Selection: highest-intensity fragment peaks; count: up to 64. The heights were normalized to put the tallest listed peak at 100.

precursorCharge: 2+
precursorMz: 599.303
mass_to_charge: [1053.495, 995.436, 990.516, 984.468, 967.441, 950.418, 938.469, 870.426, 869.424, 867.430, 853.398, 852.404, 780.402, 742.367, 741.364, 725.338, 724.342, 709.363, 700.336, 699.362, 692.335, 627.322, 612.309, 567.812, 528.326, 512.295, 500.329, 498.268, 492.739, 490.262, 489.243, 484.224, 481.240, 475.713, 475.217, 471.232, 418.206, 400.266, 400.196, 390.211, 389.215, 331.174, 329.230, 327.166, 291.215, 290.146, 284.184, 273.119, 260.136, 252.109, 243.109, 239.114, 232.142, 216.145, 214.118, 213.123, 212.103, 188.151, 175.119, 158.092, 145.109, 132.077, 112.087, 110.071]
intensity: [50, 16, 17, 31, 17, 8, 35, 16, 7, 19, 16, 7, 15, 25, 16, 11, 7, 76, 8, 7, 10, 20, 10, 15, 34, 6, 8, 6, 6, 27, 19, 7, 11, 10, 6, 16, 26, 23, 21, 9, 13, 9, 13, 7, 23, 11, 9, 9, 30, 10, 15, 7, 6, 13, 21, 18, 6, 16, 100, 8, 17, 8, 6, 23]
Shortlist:
* (itraq4)-DASAPGGPPER (99%)
PTMs: an iTRAQ 4-plex tag on the N-terminus; Elemental formula: C47[13C]3H80N15[15N]O18; Share of listed intensity explained: 43%; Backbone bonds with an ion: 7 of 10; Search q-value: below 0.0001; From protein: Endoplasmic reticulum junction formation protein lunapark (Lnpk, Q7TQ95); Position in protein: 200-210; Order not shown by the fragments: P8-E10
Peak labels:
175.119 → y1
709.363 → y7
938.469 → y10
260.136 → b1
418.206 → b3
400.196 → b3-18
867.430 → y9
489.243 → b4
145.109 → intact tag
471.232 → b4-18
780.402 → y8
481.240 → y4-17
692.335 → y7-17
612.309 → y6
331.174 → b2
390.211 → a3
700.336 → b7
158.092 → y1-17
327.166 → int(ASAP)
112.087 → Imm-R-17
232.142 → a1
498.268 → y4
212.103 → int(PGG)

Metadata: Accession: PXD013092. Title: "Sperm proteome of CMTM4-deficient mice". The sample was taken from Mus musculus. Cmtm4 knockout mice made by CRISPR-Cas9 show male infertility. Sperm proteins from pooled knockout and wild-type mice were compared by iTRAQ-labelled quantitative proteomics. The sample: material: sperm; itraq mix: Cmtm4 knockout and wild type. Proteolysis: trypsin. The data come from Q Exactive.